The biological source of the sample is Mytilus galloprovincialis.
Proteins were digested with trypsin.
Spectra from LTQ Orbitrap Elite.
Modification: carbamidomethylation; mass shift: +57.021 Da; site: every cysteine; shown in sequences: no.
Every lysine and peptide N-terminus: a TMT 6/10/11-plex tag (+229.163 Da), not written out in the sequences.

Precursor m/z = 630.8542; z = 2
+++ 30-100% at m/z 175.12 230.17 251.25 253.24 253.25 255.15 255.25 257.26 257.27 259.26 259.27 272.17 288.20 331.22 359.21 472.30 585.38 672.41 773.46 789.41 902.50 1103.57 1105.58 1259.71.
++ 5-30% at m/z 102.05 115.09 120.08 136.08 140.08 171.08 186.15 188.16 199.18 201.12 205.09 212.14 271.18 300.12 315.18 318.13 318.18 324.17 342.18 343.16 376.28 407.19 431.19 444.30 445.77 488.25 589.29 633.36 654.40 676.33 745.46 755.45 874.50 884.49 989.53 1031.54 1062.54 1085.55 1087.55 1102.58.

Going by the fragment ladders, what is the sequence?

The neutral mass of the precursor (m/z 630.8542, 2+) is 1259.694 Da.

The y ions, taken from the C-terminus, build up from water plus a proton (19.018):
y1 175.12: +156.10 = R
y2 272.17: +97.05 = P
y4 488.25: +216.08 = a gap consistent with D + T, or E + S
y5 589.29: +101.04 = T
y6 676.33: +87.04 = S
y7 789.41: +113.08 = L/I
End of the y ladder to MH+: 471.29 = a gap consistent with E + L/I, after taking off the terminal +229.16

b series, N-terminal residue first, counted from a proton (1.007):
b1 359.21: +358.20 = E with the terminal +229.16
b2 472.30: +113.09 = L/I
b3 585.38: +113.08 = L/I
b4 672.41: +87.03 = S
b5 773.46: +101.05 = T
b6 902.50: +129.04 = E
b7 989.53: +87.03 = S
(MH+ - H2O) less the final b ion: 253.16 = a gap consistent with P + R

The matched peptide reads EIISTESPR and has a calculated mass of 1259.692 Da. The ladders do not distinguish L from I.

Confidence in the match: 99%
Peak annotations: [(102.05, "immonium E"), (175.12, "y(1)+"), (230.17, "intact tag"), (255.15, "y(2)-NH3+"), (272.17, "y(2)+"), (300.12, "int(STE-H2O)"), (318.13, "int(STE)"), (331.22, "a(1)+"), (342.18, "y(3)-NH3+"), (359.21, "b(1)+"), (444.30, "a(2)+"), (472.30, "b(2)+"), (488.25, "y(4)+"), (585.38, "b(3)+"), (589.29, "y(5)+"), (654.40, "b(4)-H2O+"), (672.41, "b(4)+"), (676.33, "y(6)+"), (745.46, "a(5)+"), (755.45, "b(5)-H2O+"), (773.46, "b(5)+"), (789.41, "y(7)+"), (874.50, "a(6)+"), (884.49, "b(6)-H2O+"), (902.50, "b(6)+"), (989.53, "b(7)+")]